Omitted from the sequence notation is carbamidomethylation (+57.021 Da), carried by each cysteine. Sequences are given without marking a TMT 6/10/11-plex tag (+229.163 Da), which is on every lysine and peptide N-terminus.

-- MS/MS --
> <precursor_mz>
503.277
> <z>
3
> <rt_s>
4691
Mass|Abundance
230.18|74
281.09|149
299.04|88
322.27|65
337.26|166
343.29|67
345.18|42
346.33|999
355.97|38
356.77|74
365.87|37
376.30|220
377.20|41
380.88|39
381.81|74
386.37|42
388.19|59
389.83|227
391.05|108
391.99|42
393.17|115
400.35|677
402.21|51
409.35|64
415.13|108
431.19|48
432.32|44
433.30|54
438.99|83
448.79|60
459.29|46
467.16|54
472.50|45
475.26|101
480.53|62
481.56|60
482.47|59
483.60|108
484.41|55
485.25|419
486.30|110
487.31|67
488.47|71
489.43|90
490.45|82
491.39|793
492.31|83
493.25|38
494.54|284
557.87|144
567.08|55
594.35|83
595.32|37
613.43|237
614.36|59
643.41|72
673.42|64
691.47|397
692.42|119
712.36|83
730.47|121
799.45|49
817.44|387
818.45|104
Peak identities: {"y4++": 346.33, "y1": 376.30, "y1 M+1": 377.20, "y5++": 389.83, "b7-H2O++": 400.35, "b2": 402.21, "y6++": 433.30, "y2-H2O": 489.43, "b10-H2O++": 557.87, "y3": 594.35, "y3 M+1": 595.32, "b5": 643.41, "y4-H2O": 673.42, "y4": 691.47, "y4 M+1": 692.42, "b6": 730.47, "b7": 817.44, "b7 M+1": 818.45}
Sequence: GDLGASSPSMK
Assignment confidence: confident
Explained intensity: 45%; Backbone bonds with an ion: 6 of 10; Species: Mus musculus; Measured neutral mass: 1506.809 Da

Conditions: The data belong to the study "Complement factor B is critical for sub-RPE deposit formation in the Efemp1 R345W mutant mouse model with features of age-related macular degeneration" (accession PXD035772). The sample under study is from Mus musculus. Digested with trypsin. Precursors were fragmented using CID; instrument: Orbitrap Fusion Lumos. Fragment tolerance: 0.5 m/z.